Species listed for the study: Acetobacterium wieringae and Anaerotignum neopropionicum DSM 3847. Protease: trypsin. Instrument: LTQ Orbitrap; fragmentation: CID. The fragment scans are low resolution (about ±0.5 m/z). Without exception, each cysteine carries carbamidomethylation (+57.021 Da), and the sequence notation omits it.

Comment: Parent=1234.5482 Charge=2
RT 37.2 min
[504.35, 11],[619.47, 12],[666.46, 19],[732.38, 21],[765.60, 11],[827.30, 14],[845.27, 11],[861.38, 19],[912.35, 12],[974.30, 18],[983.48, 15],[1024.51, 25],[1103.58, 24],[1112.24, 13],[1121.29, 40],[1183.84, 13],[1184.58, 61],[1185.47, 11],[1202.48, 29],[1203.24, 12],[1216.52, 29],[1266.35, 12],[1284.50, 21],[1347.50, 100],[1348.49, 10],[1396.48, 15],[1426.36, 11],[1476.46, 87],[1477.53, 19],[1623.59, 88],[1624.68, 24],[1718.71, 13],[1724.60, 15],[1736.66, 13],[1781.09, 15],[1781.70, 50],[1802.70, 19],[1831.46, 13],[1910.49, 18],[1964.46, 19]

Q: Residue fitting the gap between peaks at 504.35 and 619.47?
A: A gap of 115.12 fits aspartate (D), residue mass 115.03.

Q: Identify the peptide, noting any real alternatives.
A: LIDESEGTFEYCYELDM[Oxidation]PIK
Assignment confidence: 99%
Competing matches: none found

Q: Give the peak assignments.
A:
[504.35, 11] y4,[619.47, 12] y5,[666.46, 19] none,[732.38, 21] y6,[765.60, 11] none,[827.30, 14] b8-H2O,[845.27, 11] b8,[861.38, 19] y7,[912.35, 12] none,[974.30, 18] b9-H2O,[983.48, 15] none,[1024.51, 25] y8,[1103.58, 24] b10-H2O,[1112.24, 13] none,[1121.29, 40] b10 or y18^2,[1183.84, 13] none,[1184.58, 61] y9,[1185.47, 11] y9 M+1,[1202.48, 29] none,[1203.24, 12] none,[1216.52, 29] none,[1266.35, 12] b11-H2O,[1284.50, 21] b11,[1347.50, 100] y10,[1348.49, 10] y10 M+1,[1396.48, 15] none,[1426.36, 11] b12-H2O,[1476.46, 87] y11,[1477.53, 19] y11 M+1,[1623.59, 88] y12,[1624.68, 24] y12 M+1,[1718.71, 13] b14-H2O,[1724.60, 15] y13,[1736.66, 13] b14,[1781.09, 15] none,[1781.70, 50] y14,[1802.70, 19] none,[1831.46, 13] none,[1910.49, 18] y15,[1964.46, 19] none

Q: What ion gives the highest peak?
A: The ion at m/z 1347.50 is y10, corresponding to the last 10 residues (YCYELDMPIK), charge 1+.

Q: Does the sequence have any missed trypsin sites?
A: Missed cleavages: none.